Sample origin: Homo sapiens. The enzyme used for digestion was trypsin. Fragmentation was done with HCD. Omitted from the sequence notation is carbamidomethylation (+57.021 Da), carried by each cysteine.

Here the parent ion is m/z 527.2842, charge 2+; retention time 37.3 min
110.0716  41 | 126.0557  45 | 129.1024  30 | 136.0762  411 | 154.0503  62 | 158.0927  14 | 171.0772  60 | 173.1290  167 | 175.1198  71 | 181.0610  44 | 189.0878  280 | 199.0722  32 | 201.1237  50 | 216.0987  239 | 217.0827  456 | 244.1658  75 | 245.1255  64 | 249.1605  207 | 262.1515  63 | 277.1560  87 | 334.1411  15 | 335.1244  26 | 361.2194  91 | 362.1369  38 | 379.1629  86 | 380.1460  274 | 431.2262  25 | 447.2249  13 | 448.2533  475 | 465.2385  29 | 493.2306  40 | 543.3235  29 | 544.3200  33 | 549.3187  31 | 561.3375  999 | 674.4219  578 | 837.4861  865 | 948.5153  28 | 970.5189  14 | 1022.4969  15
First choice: SQ(deam)YILSVSR
Posterior probability: 0.99
Calculated mass: 1052.5502 Da
Error: +3.4 ppm
Matched intensity: 87%
Bond coverage: 7 of 8
Organism: Homo sapiens
Precursor neutral mass: 1052.554 Da
Order not fixed by the main ion series: S1-Q2
Marked peaks: 136.0762 [imm(Y)] | 158.0927 [y1-NH3] | 173.1290 [internal LS-CO] | 175.1198 [y1] | 189.0878 [a2] | 199.0722 [b2-H2O] | 201.1237 [internal LS] | 217.0827 [b2] | 245.1255 [y2-NH3] | 249.1605 [internal YI-CO] | 262.1515 [y2] | 277.1560 [internal YI] | 361.2194 [y3] | 362.1369 [b3-H2O] | 380.1460 [b3] | 431.2262 [y4-NH3] | 448.2533 [y4] | 465.2385 [a4] | 493.2306 [b4] | 543.3235 [y5-H2O] | 561.3375 [y5] | 674.4219 [y6] | 837.4861 [y7] | 948.5153 [y8-H2O]